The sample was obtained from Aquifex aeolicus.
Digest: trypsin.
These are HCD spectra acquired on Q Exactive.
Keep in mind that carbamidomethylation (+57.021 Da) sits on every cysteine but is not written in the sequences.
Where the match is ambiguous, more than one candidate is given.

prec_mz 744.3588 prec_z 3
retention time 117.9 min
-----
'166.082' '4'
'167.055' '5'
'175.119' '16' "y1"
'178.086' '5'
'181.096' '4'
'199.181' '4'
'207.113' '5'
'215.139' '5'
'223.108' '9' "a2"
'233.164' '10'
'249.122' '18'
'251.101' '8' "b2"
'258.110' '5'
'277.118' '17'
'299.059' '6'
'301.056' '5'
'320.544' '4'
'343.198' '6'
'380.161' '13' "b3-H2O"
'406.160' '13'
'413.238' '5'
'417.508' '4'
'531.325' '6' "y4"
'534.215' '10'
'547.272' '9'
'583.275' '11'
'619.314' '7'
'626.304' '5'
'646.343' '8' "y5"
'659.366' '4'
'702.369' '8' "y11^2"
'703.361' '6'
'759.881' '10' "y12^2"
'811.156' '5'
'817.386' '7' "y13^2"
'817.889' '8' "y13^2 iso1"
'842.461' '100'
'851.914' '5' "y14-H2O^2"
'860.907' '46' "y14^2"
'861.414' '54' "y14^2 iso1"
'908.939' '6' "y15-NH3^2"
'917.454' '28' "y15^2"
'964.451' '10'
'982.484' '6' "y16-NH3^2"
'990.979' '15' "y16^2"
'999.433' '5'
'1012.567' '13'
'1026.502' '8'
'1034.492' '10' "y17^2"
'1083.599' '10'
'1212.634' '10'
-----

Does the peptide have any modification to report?
The answer is no.

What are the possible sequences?
YSFLSDDFVEERPDLKDR (secure)

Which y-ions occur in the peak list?
y1, y4, y5, y11, y12, y13, y14, y15, y16 and y17.

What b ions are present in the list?
b2.

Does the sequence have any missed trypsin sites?
Total missed: 1 (after K16).